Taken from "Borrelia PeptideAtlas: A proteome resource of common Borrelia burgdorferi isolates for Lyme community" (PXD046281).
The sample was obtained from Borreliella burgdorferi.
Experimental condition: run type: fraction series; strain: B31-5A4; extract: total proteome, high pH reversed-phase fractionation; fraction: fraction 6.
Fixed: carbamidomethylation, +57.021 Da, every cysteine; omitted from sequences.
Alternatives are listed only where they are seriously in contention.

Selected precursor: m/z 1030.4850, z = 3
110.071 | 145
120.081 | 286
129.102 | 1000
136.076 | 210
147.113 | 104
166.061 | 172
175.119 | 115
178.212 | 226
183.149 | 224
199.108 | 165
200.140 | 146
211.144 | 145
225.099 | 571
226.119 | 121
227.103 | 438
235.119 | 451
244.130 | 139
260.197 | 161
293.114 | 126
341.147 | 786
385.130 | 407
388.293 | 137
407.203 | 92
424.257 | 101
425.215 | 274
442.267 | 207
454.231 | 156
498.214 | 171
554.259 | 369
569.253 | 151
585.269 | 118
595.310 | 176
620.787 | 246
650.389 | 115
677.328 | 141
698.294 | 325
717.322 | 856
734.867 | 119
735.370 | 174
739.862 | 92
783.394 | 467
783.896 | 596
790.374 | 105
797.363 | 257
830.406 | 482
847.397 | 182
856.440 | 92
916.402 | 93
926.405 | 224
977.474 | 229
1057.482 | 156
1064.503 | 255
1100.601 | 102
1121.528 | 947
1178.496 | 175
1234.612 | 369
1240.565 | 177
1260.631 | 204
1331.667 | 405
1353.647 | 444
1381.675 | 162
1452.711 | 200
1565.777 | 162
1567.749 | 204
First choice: SHCIAEVEKDAIPENLPPLT(+79.97)ADFAEDK
Probability: 99%
Mods: phosphorylation on T20; Chemical formula: C131H206N33O49PS; Theoretical neutral mass: 3088.4100 Da; Intensity explained: 38%; Cleavages seen: 13 of 26; Measured neutral mass: 3088.433 Da; Order not shown by the fragments: S1-H2, K9-D10, P13-E14, L16-D26
Assigned peaks:
110.071 | 145 (immonium H)
120.081 | 286 (immonium F)
129.102 | 1000 (y1-H2O+)
136.076 | 210 (n/a)
147.113 | 104 (y1+)
166.061 | 172 (n/a)
175.119 | 115 (n/a)
178.212 | 226 (n/a)
183.149 | 224 (n/a)
199.108 | 165 (n/a)
200.140 | 146 (n/a)
211.144 | 145 (n/a)
225.099 | 571 (b2+)
226.119 | 121 (n/a)
227.103 | 438 (n/a)
235.119 | 451 (n/a)
244.130 | 139 (y2-H2O+)
260.197 | 161 (n/a)
293.114 | 126 (n/a)
341.147 | 786 (int PEN)
385.130 | 407 (b3+)
388.293 | 137 (n/a)
407.203 | 92 (n/a)
424.257 | 101 (n/a)
425.215 | 274 (n/a)
442.267 | 207 (n/a)
454.231 | 156 (int IPEN)
498.214 | 171 (b4+)
554.259 | 369 (n/a)
569.253 | 151 (b5+)
585.269 | 118 (b10++)
595.310 | 176 (n/a)
620.787 | 246 (b11++)
650.389 | 115 (n/a)
677.328 | 141 (b12++)
698.294 | 325 (b6+)
717.322 | 856 (n/a)
734.867 | 119 (n/a)
735.370 | 174 (n/a)
739.862 | 92 (n/a)
783.394 | 467 (n/a)
783.896 | 596 (n/a)
790.374 | 105 (b14++)
797.363 | 257 (b7+)
830.406 | 482 (n/a)
847.397 | 182 (b15++)
856.440 | 92 (n/a)
916.402 | 93 (n/a)
926.405 | 224 (b8+)
977.474 | 229 (n/a)
1057.482 | 156 (n/a)
1064.503 | 255 (n/a)
1100.601 | 102 (n/a)
1121.528 | 947 (n/a)
1178.496 | 175 (n/a)
1234.612 | 369 (n/a)
1240.565 | 177 (b11+)
1260.631 | 204 (n/a)
1331.667 | 405 (n/a)
1353.647 | 444 (b12+)
1381.675 | 162 (n/a)
1452.711 | 200 (y26-H3PO4++)
1565.777 | 162 (n/a)
1567.749 | 204 (n/a)